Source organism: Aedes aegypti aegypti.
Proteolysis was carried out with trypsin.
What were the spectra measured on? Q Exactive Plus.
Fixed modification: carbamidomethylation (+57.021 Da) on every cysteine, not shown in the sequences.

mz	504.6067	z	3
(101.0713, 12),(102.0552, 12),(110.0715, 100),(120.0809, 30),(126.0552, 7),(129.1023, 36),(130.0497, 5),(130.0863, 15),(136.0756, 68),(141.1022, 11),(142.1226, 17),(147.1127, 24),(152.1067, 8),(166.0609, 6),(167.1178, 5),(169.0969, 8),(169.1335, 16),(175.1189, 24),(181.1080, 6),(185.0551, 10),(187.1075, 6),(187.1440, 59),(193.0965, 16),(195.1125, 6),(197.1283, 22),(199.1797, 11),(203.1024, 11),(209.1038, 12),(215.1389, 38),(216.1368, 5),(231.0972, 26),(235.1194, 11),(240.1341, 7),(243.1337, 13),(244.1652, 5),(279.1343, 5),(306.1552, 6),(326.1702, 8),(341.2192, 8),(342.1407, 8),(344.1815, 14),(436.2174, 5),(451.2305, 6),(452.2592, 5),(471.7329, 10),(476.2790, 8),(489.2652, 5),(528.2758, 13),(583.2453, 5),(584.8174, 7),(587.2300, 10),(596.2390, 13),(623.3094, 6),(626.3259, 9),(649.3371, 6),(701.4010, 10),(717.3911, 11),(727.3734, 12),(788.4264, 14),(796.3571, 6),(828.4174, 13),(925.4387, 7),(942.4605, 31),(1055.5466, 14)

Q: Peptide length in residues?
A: Length: 13 residues.

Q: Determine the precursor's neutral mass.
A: Neutral mass = 3 × (m/z − 1.00728) = 1510.798 Da.

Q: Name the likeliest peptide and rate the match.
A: LTEIINTTHENVK
Estimated probability: 99%

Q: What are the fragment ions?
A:
immonium E	102.0552
immonium H	110.0715
y1-H2O	129.1023
y1-NH3	130.0863
y1	147.1127
a2	187.1440
b2-H2O	197.1283
int(TT)	203.1024
b2	215.1389
int(TE)	231.0972
int(EI)	243.1337
b3-H2O	326.1702
int(IIN)	341.2192
b3	344.1815
y8++	471.7329
y4	489.2652
y9++	528.2758
y10++	584.8174
y5	626.3259
y11++	649.3371
y6	727.3734
y7	828.4174
y8-NH3	925.4387
y8	942.4605
y9	1055.5466

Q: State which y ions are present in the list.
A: y1, y4, y5, y6, y7, y8, y9, y10 and y11.

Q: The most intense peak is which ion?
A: m/z 110.0715, ion immonium H, the immonium ion of histidine.

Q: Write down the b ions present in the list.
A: b2 and b3.